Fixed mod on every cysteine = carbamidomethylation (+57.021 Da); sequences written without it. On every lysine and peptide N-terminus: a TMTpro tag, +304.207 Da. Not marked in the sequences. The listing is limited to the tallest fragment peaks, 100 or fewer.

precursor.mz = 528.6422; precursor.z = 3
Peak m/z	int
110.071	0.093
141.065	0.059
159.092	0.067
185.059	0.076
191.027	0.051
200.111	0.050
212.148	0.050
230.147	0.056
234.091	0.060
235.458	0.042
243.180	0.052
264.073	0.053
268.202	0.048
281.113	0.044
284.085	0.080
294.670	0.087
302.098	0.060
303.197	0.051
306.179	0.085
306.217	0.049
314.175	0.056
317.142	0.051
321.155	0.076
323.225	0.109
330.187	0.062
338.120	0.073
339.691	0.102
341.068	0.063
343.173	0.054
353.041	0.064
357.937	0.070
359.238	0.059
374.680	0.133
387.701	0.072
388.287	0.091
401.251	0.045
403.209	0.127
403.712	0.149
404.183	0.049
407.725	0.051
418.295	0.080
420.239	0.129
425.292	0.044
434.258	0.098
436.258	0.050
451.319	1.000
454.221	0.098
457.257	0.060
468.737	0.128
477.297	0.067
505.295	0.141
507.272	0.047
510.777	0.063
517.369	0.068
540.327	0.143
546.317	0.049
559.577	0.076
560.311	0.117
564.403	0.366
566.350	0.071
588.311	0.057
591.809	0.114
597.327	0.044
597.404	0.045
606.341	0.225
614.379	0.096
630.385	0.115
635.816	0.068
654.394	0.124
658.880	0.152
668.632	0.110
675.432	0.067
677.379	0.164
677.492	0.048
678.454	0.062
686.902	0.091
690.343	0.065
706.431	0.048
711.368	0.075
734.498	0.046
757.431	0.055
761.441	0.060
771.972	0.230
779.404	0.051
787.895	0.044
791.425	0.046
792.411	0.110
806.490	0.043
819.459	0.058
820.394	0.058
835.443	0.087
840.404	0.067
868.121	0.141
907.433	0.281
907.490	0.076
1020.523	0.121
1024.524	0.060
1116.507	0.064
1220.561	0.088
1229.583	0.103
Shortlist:
#1 EATADDLIK (99%)
PTMs: only the fixed ones
Formula: C57[13C]14H120N12[15N]4O23
Theoretical neutral mass: 1582.9063 Da
Error: -1.0 ppm
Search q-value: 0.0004
From protein: DNA damage-binding protein 1 (DDB1, Q16531)
Organism: Homo sapiens
Order not shown by the fragments: none
Identified fragments: 302.098: internal ADD, 434.258: b_1, 451.319: y_1, 477.297: a_2, 505.295: b_2, 540.327: y_7++, 564.403: y_2, 606.341: b_3, 677.379: b_4, 677.492: y_3, 792.411: b_5, 907.433: b_6, 1020.523: b_7

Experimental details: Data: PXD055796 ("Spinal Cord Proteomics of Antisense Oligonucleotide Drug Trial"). The analysed material came from Homo sapiens. The sample: run type: fraction series; material: spinal cord tissue; extract: high-pH reversed-phase peptide fraction; fraction: 57. The proteins underwent trypsin digestion. Measured on Orbitrap Astral (HCD).